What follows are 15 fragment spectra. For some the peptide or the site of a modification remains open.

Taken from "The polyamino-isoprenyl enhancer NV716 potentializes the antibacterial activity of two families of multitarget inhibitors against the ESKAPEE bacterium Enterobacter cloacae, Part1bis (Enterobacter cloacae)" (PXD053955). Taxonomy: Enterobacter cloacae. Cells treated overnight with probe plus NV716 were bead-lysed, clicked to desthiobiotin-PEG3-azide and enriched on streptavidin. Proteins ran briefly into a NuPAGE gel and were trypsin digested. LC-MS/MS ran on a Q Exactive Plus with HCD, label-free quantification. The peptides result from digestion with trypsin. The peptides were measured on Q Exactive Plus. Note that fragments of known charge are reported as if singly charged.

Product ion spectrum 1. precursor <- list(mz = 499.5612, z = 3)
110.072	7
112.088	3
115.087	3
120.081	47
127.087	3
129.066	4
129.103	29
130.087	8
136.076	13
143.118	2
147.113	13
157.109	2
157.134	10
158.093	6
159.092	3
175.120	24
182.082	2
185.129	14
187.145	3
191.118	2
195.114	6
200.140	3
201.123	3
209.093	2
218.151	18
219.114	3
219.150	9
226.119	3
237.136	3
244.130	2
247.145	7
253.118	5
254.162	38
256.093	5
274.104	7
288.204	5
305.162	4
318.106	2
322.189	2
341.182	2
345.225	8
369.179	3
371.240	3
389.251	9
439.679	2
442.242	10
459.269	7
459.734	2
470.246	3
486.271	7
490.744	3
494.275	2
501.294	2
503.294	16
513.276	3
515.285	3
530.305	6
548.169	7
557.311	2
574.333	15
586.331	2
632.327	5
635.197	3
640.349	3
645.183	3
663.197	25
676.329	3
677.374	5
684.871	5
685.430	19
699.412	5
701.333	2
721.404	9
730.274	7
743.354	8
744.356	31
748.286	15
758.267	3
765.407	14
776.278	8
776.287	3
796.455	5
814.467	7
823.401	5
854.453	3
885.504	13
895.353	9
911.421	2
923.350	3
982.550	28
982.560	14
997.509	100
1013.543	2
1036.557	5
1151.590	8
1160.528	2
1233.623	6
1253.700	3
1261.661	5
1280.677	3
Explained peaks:
  110.072 imm. H
  112.088 imm. R-NH3
  120.081 imm. F
  129.066 b2
  157.109 y1-H2O
  158.093 y1-NH3
  175.120 y1
  288.204 y2
  371.240 y3-H2O
  389.251 y3
  486.271 y4-NH3
  503.294 y4
  548.169 b5
  557.311 y5-NH3
  574.333 y5
  635.197 a6
  645.183 b6-H2O
  663.197 b6
  721.404 y6
  748.286 a7
  758.267 b7-H2O
  776.278 b7
  895.353 a8
  923.350 b8
Candidate: AGEEHDIFANTLR + an aluminium ion in place of three protons (+23.958 Da) (site open) (confidence 0.90)
Observed mass: 1495.662 Da

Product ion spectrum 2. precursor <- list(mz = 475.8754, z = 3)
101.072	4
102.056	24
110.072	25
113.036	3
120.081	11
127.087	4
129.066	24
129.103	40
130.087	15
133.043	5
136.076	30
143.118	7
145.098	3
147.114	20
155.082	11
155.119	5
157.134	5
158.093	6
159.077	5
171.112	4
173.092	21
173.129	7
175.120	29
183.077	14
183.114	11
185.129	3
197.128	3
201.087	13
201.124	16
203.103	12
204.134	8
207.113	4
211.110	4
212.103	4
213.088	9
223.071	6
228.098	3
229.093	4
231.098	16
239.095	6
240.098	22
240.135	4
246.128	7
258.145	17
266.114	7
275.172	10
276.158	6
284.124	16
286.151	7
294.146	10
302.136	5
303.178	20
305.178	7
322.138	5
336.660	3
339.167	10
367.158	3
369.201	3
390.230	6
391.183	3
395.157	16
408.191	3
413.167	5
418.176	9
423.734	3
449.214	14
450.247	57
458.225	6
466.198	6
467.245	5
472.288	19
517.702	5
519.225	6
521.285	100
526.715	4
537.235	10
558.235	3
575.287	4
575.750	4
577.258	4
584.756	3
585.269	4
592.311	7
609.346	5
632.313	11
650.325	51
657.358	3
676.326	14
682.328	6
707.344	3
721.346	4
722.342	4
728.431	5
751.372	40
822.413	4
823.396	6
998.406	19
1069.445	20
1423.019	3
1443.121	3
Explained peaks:
  101.072 imm. Q
  102.056 a1
  129.103 y1-H2O
  130.087 y1-NH3
  136.076 imm. Y
  147.114 y1
  240.098 b2-H2O
  258.145 y2-H2O
  276.158 y2
  339.167 b3-H2O
  391.183 y3
  418.176 y6^2+
  526.715 y8-NH3^2+
  575.750 y9-H2O^2+
  584.756 y9^2+
  998.406 y7
  1069.445 y8
Candidate: EQVAYYKEDEK with an aluminium ion in place of three protons (+23.958 Da) (unlocalised) (confidence 0.90)
Observed mass: 1424.604 Da

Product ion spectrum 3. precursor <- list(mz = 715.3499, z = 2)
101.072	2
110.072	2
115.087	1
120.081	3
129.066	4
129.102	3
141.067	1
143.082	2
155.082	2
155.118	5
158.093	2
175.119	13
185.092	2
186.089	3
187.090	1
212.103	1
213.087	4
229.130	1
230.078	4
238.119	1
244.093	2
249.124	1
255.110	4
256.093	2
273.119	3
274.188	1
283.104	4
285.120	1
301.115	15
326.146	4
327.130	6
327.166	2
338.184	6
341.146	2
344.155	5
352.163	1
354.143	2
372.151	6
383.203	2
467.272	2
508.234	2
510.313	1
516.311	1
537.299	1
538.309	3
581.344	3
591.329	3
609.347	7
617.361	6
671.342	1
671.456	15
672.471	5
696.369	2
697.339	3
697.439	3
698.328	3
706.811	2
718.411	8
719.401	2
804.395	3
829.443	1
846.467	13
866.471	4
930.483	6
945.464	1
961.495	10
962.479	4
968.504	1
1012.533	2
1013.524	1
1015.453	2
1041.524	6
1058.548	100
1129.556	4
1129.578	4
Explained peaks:
  101.072 a2
  129.066 b2
  158.093 a3
  175.119 y1
  185.092 int PD-CO
  186.089 b3
  213.087 int PD
  230.078 int GGD
  244.093 int DQ
  273.119 a4
  274.188 y2
  283.104 b4-H2O
  301.115 b4
  341.146 int PDQ
  344.155 a5
  354.143 b5-H2O
  372.151 b5
  516.311 y4
  617.361 y5
  718.411 y6
  829.443 y7-NH3
  846.467 y7
  961.495 y8
  1041.524 y9-NH3
  1058.548 y9
  1129.578 y10
Candidate: AGGDAPDQTTT(fo)IVR (confidence 0.80); or AGGDAPDQTT(fo)TIVR (confidence 0.10)
Too few site-determining ions to place the modification firmly.
Observed mass: 1428.685 Da

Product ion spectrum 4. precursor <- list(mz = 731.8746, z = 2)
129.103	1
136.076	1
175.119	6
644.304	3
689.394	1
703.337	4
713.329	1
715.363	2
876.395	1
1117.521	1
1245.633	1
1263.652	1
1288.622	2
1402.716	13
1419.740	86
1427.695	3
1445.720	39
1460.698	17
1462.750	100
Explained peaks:
  175.119 y1
  876.395 b7
  1117.521 b9
  1288.622 b10
  1462.750 parent
Candidate: RTSEIC(cam)EQLK(carb)R (confidence 0.40)
Observed mass: 1461.735 Da

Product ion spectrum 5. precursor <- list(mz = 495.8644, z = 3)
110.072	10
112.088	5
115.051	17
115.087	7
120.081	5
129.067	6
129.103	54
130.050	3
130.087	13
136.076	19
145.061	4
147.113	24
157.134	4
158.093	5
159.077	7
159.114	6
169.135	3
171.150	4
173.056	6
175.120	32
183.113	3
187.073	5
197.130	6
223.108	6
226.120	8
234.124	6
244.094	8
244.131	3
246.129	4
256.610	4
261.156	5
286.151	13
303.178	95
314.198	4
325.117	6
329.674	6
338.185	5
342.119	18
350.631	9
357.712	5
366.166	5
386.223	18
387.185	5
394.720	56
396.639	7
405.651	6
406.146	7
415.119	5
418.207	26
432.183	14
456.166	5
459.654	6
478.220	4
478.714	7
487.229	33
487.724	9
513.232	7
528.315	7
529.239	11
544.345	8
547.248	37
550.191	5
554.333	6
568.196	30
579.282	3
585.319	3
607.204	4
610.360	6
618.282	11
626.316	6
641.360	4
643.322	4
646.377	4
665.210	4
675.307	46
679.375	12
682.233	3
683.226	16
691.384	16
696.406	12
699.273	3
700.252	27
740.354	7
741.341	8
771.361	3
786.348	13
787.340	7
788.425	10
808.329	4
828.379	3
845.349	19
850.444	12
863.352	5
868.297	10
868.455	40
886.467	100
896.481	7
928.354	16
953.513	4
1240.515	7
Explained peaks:
  112.088 imm. R-NH3
  115.051 b2
  158.093 y1-NH3
  175.120 y1
  286.151 y2-NH3
  303.178 y2
  418.207 y3
  529.239 y4-H2O
  547.248 y4
  550.191 b6-H2O
  568.196 b6
  618.282 y5
  665.210 b7-H2O
  675.307 y6
  683.226 b7
  786.348 y7-NH3
  868.297 b9
Candidate: GGESVNDQGAEDQR with an aluminium ion in place of three protons (+23.958 Da) (unlocalised) (confidence 0.90)
Observed mass: 1484.571 Da

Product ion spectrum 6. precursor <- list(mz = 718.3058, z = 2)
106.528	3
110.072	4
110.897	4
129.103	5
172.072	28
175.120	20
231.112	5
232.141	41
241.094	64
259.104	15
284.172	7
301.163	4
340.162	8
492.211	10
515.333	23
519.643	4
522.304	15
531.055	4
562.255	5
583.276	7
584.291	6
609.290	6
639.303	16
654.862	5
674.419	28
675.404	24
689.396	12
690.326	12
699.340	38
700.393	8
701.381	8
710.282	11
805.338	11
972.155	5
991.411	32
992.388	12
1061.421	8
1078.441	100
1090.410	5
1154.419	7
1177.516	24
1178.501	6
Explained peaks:
  172.072 b2
  175.120 y1
  231.112 a3
  232.141 y2
  241.094 b3-H2O
  259.104 b3
  340.162 b4-H2O
  562.255 y5
  805.338 y7
  991.411 y9
  1061.421 y10-NH3
  1078.441 y10
  1177.516 y11
Candidate: NGSVSGEDQTNN(deam)GR (confidence 0.98)
Bond coverage: 8 of 13 | Observed mass: 1434.597 Da | Order not fixed by the main ion series: N1-G2, G6-E7, D8-Q9, T10-N12

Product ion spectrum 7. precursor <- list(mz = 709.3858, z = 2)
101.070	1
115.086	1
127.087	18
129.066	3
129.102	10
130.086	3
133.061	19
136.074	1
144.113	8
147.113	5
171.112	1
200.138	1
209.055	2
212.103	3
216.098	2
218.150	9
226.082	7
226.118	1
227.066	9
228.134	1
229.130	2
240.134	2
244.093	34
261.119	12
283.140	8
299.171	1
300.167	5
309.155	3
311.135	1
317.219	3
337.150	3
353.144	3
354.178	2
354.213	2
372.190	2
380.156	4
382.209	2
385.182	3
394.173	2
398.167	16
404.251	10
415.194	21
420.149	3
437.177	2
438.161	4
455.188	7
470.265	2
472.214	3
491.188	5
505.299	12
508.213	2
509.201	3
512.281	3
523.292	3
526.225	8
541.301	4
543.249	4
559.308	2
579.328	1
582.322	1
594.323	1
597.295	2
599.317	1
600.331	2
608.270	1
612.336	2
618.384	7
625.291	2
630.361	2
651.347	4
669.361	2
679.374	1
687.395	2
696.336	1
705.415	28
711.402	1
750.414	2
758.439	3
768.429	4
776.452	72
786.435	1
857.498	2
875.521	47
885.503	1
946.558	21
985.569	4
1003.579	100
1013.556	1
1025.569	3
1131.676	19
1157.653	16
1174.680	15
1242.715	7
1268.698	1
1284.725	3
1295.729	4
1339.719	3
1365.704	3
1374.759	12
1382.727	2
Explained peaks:
  101.070 imm. Q
  129.066 int GA
  129.102 y1-H2O
  130.086 y1-NH3
  147.113 y1
  171.112 int AV
  200.138 y2-H2O
  216.098 a2
  218.150 y2
  226.082 b2-H2O
  227.066 b2-NH3
  228.134 int GAV
  229.130 int K(carb)G
  244.093 b2
  299.171 int GAVA
  300.167 int QK(carb)
  317.219 y3
  398.167 b3-NH3
  404.251 y4
  415.194 b3
  455.188 b4-NH3
  472.214 b4
  505.299 y5
  526.225 b5-NH3
  543.249 b5
  579.328 y12-NH3^2+
  618.384 y6
  625.291 b6-NH3
  696.336 b7-NH3
  705.415 y7
  758.439 y8-H2O
  776.452 y8
  875.521 y9
  946.558 y10
  985.569 y11-H2O
  1003.579 y11
  1157.653 y12-NH3
  1174.680 y12
  1284.725 y13-H2O
Candidate: DQK(carb)GAVASLTSVAK (confidence 0.90)
Bond coverage: 12 of 13 | Observed mass: 1416.757 Da | Order not fixed by the main ion series: D1-Q2

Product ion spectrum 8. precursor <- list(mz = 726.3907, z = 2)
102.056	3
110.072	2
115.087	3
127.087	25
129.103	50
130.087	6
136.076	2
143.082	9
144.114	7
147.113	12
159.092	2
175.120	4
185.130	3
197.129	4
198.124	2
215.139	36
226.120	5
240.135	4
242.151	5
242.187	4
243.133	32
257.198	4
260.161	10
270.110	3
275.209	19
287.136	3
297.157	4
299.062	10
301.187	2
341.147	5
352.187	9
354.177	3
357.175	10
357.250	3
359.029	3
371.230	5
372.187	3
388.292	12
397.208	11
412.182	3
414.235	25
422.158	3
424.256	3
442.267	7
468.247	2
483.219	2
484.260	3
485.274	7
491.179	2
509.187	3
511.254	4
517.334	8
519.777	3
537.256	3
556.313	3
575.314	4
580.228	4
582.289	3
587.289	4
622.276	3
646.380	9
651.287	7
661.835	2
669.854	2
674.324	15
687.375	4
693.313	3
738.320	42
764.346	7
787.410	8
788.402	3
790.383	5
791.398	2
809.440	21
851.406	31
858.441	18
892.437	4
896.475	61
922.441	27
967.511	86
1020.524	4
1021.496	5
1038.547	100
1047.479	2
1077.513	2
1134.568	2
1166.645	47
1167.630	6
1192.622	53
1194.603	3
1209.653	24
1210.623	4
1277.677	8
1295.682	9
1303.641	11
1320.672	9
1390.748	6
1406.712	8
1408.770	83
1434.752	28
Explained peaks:
  102.056 imm. E
  115.087 int AA-CO
  129.103 y1-H2O
  130.087 y1-NH3
  136.076 imm. Y
  143.082 int AA
  147.113 y1
  215.139 a2
  242.187 int IK
  243.133 b2
  257.198 y2-H2O
  275.209 y2
  354.177 int EK(carb)A-H2O
  371.230 int EIK
  372.187 int EK(carb)A
  388.292 y3
  397.208 b3-NH3
  414.235 b3
  422.158 int YEE
  468.247 b4-NH3
  484.260 y8^2+
  485.274 b4
  509.187 int SYEE
  517.334 y4
  519.777 y9^2+
  556.313 b5
  646.380 y5
  669.854 y11^2+
  788.402 b7-H2O
  809.440 y6
  896.475 y7
  967.511 y8
  1020.524 y9-H2O
  1038.547 y9
  1192.622 y10-NH3
  1209.653 y10
  1320.672 y11-H2O
Candidate: LEK(carb)AASYEEIKK (confidence 0.90)
Bond coverage: 11 of 11 | Observed mass: 1450.767 Da | Order not fixed by the main ion series: none

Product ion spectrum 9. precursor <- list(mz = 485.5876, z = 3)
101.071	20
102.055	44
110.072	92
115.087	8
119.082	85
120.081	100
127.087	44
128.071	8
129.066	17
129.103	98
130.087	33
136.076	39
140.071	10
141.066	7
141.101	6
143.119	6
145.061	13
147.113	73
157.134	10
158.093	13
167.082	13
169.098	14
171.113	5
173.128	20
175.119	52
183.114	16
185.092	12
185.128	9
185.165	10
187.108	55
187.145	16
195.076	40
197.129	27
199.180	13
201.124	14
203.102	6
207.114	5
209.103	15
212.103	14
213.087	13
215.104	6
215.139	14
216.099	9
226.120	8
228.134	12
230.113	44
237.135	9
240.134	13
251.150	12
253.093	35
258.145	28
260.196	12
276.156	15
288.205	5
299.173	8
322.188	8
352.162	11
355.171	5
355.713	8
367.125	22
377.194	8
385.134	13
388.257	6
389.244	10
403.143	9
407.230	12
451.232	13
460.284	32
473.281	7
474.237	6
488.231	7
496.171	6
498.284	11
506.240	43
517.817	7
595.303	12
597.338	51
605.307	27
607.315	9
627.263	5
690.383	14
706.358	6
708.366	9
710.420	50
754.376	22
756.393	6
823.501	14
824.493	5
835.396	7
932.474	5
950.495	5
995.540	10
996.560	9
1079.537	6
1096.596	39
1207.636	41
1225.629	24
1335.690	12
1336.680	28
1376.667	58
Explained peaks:
  101.071 imm. Q
  102.055 imm. E
  110.072 imm. H
  129.103 y1-H2O
  130.087 y1-NH3
  147.113 y1
  212.103 b2-H2O
  213.087 b2-NH3
  230.113 b2
  258.145 y2-H2O
  276.156 y2
  299.173 y5^2+
  322.188 int LHA
  355.713 y6^2+
  385.134 int ETD(cam)-H2O
  389.244 y3
  403.143 int ETD(cam)
  451.232 int HAIE
  460.284 y4
  498.284 y8^2+
  597.338 y5
  710.420 y6
  823.501 y7
  995.540 y8
  1096.596 y9
  1207.636 y10-H2O
  1225.629 y10
  1335.690 y11-H2O
  1336.680 y11-NH3
Candidate: TQETD(cam)LLHAIEK (confidence 0.85)
Bond coverage: 10 of 11 | Observed mass: 1453.741 Da | Order not fixed by the main ion series: T1-Q2

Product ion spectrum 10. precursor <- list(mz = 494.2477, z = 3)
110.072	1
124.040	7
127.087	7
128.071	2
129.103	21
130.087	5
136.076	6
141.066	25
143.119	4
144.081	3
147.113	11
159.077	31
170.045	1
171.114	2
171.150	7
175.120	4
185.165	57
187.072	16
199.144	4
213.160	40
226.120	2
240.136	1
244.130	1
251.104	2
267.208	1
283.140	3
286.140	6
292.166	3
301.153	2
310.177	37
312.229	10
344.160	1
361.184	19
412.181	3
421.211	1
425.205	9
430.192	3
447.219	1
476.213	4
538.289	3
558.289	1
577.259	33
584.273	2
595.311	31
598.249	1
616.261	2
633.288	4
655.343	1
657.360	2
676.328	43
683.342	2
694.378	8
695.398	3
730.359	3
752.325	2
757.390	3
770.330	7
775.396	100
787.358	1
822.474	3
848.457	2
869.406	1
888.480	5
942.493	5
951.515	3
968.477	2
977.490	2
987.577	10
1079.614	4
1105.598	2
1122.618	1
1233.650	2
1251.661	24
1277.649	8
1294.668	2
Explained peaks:
  129.103 y1-H2O
  130.087 y1-NH3
  136.076 imm. Y
  147.113 y1
  159.077 a2
  187.072 b2
  286.140 int GID
  292.166 y2-H2O
  301.153 int GDK
  310.177 y2
  425.205 y3
  430.192 int EGDK
  538.289 y4
  595.311 y5
  598.249 b6-H2O
  616.261 b6
  694.378 y6
  770.330 b7-NH3
  787.358 b7
  848.457 y7-NH3
  869.406 b8-NH3
  977.490 y8-NH3
  1105.598 y9-NH3
  1122.618 y9
  1277.649 y11-NH3
  1294.668 y11
Candidate: GEGDKEK(carb)VGIDYK (confidence 0.70); or GEGDK(carb)EKVGIDYK (confidence 0.15)
Too few site-determining ions to place the modification firmly.
Observed mass: 1479.721 Da

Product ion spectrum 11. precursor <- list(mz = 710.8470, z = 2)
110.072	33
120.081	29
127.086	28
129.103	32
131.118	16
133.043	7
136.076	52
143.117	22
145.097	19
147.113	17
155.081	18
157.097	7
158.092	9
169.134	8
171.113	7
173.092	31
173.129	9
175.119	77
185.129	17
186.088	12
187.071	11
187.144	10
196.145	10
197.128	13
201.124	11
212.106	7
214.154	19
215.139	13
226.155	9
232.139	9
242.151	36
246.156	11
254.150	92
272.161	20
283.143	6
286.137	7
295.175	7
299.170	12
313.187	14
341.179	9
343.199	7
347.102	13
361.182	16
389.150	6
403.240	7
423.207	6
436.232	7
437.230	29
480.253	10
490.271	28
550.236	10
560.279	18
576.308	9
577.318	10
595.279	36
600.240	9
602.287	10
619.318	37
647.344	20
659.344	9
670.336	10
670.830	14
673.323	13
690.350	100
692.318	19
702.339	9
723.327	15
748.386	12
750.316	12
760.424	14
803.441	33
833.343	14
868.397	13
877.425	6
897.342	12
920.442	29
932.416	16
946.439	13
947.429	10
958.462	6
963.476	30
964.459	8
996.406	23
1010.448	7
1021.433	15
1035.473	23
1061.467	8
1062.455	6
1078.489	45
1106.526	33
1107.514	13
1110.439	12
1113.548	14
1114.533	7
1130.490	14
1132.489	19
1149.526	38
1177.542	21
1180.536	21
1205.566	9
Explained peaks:
  133.043 imm. C(cam)
  145.097 a2
  155.081 b2-H2O
  158.092 y1-NH3
  173.092 b2
  175.119 y1
  254.150 b3-H2O
  272.161 b3
  343.199 b4
  347.102 int ADC(cam)
  389.150 int DC(cam)L
  403.240 y3
  490.271 y4
  600.240 b6-H2O
  602.287 y5-NH3
  619.318 y5
  673.323 y6-NH3
  690.350 y6
  702.339 parent-NH3^2+
  803.441 y7
  946.439 y8-NH3
  963.476 y8
  1061.467 y9-NH3
  1078.489 y9
  1132.489 y10-NH3
  1149.526 y10
Candidate: ATVADC(cam)LAESGK(carb)R (confidence 0.90)
Bond coverage: 10 of 12 | Observed mass: 1419.679 Da | Order not fixed by the main ion series: A1-T2, G11-K12

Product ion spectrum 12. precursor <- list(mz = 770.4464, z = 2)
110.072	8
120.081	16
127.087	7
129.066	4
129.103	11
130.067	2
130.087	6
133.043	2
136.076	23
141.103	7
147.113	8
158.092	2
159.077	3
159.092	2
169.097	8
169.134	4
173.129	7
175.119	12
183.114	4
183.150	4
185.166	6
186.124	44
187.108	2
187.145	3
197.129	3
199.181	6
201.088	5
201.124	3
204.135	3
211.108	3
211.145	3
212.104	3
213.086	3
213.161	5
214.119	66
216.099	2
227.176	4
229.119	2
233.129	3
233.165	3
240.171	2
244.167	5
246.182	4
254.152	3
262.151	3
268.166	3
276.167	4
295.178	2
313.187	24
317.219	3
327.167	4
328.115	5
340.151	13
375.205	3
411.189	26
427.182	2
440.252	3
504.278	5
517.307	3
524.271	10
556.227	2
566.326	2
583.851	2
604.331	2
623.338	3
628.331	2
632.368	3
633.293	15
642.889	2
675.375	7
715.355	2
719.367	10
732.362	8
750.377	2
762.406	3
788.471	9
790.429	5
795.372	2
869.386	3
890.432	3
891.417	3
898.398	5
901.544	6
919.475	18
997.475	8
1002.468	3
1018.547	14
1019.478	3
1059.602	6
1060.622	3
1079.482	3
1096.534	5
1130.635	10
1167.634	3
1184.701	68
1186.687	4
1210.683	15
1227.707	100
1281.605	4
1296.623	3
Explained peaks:
  158.092 y1-NH3
  175.119 y1
  186.124 a2
  214.119 b2
  268.166 int VPA
  276.167 y2
  295.178 b3-H2O
  313.187 b3
  327.167 int PASA
  440.252 int PASAL
  504.278 y4
  675.375 y5
  788.471 y6
  901.544 y7
  1210.683 y11-NH3
  1227.707 y11
Candidate: NVVPASALLK(carb)VETR (confidence 0.90)
Bond coverage: 8 of 13 | Observed mass: 1538.878 Da | Order not fixed by the main ion series: N1-V2, P4-A7, V11-E12

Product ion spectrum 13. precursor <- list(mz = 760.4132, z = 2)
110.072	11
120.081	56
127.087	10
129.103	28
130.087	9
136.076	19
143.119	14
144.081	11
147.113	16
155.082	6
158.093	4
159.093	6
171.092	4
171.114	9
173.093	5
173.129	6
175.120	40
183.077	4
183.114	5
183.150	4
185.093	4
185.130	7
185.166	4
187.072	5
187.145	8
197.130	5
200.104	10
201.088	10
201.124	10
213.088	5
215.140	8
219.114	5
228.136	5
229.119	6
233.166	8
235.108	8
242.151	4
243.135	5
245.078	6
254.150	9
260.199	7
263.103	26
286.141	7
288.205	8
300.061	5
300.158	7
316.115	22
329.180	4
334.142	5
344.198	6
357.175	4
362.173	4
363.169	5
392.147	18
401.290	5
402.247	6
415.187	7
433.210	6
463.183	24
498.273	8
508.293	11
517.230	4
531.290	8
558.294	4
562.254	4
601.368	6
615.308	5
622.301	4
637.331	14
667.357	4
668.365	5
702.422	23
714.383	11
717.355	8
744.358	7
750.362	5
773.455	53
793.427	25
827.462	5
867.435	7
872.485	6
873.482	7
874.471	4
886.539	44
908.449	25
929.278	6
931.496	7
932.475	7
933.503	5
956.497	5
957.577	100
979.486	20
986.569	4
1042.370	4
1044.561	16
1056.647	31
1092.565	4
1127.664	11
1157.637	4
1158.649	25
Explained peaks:
  120.081 imm. F
  143.119 int AV-CO
  155.082 int AT-H2O
  158.093 y1-NH3
  171.114 int AV
  173.093 int AT
  175.120 y1
  183.077 int EA-H2O
  185.130 int AI
  201.088 int EA
  215.140 int EL-CO
  235.108 a2
  242.151 int AVA
  243.135 int EL
  245.078 int DE
  263.103 b2
  288.205 y2
  300.158 int EAV
  316.115 int DEA
  392.147 b3
  401.290 y3
  415.187 int DEAV
  463.183 b4
  562.254 b5
  601.368 y5
  702.422 y6
  773.455 y7
  886.539 y8
  957.577 y9
  1056.647 y10
Candidate: FDEAVAIATAELLR picked at isotope +1 (confidence 0.99)
Bond coverage: 11 of 13 | Observed mass: 1518.812 Da (M+1 peak) | Order not fixed by the main ion series: F1-D2, A10-E11

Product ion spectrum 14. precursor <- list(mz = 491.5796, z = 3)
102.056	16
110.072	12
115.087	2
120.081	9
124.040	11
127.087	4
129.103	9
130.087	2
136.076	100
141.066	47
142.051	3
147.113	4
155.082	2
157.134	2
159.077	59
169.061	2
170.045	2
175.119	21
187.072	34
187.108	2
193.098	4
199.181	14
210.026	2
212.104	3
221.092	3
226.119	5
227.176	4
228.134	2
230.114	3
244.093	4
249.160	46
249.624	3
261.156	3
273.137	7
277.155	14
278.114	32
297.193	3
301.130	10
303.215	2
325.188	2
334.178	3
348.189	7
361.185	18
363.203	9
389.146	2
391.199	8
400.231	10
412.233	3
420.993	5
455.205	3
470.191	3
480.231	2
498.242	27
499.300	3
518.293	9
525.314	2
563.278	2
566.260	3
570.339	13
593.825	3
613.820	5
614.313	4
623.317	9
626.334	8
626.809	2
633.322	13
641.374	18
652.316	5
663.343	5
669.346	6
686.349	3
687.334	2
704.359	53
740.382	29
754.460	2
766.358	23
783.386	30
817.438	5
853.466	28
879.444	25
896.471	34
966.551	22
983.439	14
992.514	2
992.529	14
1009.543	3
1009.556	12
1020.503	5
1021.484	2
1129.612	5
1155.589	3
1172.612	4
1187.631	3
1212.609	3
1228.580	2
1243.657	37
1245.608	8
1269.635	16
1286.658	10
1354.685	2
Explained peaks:
  102.056 imm. E
  110.072 imm. H
  136.076 imm. Y
  159.077 a2
  169.061 b2-H2O
  175.119 y1
  187.072 b2
  193.098 int GY-CO
  199.181 int LL-CO
  221.092 int GY
  227.176 int LL
  228.134 int LN
  244.093 b3
  249.160 int YL-CO
  249.624 y4^2+
  277.155 int YL
  278.114 int GGY
  334.178 int GYL
  361.185 y3
  391.199 int GGYL
  480.231 y4-H2O
  498.242 y4
  652.316 y5-NH3
  669.346 y5
  766.358 y6-NH3
  783.386 y6
  879.444 y7-NH3
  896.471 y7
  992.529 y8-NH3
  1009.556 y8
  1155.589 y9-NH3
  1172.612 y9
  1212.609 y10-NH3
  1269.635 y11-NH3
  1286.658 y11
Candidate: GEGGYLLNK(carb)HGER (confidence 0.90)
Bond coverage: 10 of 12 | Observed mass: 1471.717 Da | Order not fixed by the main ion series: G1-E2, G11-E12

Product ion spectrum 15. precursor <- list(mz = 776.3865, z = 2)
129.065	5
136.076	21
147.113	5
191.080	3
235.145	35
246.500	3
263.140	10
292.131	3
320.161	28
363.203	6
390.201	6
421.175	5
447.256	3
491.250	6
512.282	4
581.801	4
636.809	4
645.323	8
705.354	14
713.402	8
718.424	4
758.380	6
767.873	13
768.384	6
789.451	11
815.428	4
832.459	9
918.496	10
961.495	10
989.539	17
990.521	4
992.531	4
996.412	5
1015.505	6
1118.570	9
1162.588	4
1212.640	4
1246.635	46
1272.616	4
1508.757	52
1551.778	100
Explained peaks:
  136.076 imm. Y
  147.113 y1
  235.145 a2
  263.140 b2
  292.131 int YGA
  320.161 b3
  421.175 int YGAE
  447.256 y3
  636.809 y12-NH3^2+
  645.323 y12^2+
  767.873 parent-NH3^2+
  815.428 y7-NH3
  832.459 y7
  961.495 y8
  1015.505 y9-NH3
  1272.616 y12-NH3
Candidate: VYGAEAEAADKK(carb)EK (confidence 0.30)
Observed mass: 1550.758 Da